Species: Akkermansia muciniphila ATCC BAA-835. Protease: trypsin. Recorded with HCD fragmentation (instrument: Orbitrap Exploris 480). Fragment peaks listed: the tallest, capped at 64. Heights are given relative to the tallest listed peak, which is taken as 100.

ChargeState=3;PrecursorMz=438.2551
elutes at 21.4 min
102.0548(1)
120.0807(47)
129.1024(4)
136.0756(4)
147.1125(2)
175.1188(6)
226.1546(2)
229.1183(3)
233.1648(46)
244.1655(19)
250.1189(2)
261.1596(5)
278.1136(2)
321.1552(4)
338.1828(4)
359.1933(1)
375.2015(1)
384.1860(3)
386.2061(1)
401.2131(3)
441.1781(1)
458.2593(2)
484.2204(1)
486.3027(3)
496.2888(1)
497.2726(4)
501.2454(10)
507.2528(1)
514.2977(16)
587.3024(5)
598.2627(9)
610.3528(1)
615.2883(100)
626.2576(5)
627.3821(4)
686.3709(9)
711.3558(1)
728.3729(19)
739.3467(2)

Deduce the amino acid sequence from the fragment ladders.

Taking the precursor at m/z 438.2551 with its charge of 3+, we get a neutral mass of 1311.743 Da.

The y series goes from the C-terminus, and its starting value is water plus a proton (19.018):
y1 147.1125: +128.0947 = K
y2 244.1655: +97.0530 = P
y3 359.1933: +115.0278 = D
y4 458.2593: +99.0660 = V
y5 587.3024: +129.0431 = E
y6 686.3709: +99.0685 = V
Step from the final y ion to the whole peptide (MH+): 626.38 = a gap (residues unknown)

b series (read from the N-terminus; start 1.007, a proton):
b 401.2131: +400.2058 = a gap (residues unknown)
b 514.2977: +113.0846 = L/I
b 627.3821: +113.0844 = L/I

That gives (400.2058 Da)LLVEVDPK; these steps do not settle the rest. L is written for L/I.

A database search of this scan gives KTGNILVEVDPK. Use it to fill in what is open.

Gap 400.2058 -> KTGN (400.207)
Calculated mass 1311.740 Da; observed 1311.743 Da.

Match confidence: secure, 99%
Peak assignments:
244.17 → y2
514.30 → b5
686.37 → y6
587.30 → y5
497.27 → b5-NH3
129.10 → y1-H2O
627.38 → b6
401.21 → b4
486.30 → a5
384.19 → b4-NH3
226.15 → y2-H2O
458.26 → y4
147.11 → y1
610.35 → b6-NH3
359.19 → y3
496.29 → b5-H2O
102.05 → imm E